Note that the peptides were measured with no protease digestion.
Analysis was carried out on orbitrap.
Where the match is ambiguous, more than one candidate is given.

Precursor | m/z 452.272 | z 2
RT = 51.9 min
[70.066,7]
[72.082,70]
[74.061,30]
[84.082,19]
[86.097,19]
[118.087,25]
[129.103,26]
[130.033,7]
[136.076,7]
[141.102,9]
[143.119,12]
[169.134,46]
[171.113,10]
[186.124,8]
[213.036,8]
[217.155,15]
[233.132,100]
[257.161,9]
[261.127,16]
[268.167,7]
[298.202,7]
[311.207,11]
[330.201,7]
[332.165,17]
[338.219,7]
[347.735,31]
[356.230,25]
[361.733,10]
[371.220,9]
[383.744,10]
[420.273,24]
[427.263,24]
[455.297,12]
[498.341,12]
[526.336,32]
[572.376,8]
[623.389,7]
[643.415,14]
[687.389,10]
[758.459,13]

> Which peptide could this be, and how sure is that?
M[Oxidation]IAGKVAVV
Confidence: 0.99

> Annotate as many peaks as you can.
233.132  a2+
72.082  immonium V
118.087  y1+
356.230  int(AGKV)
420.273  p-CH4SO++
86.097  immonium L/I
84.082  immonium K-NH3
332.165  b3+
261.127  b2+
217.155  y2+
643.415  y7+
687.389  b7+
257.161  int(AGK)
572.376  y6+
268.167  b3-CH4SO+
623.389  b7-CH4SO+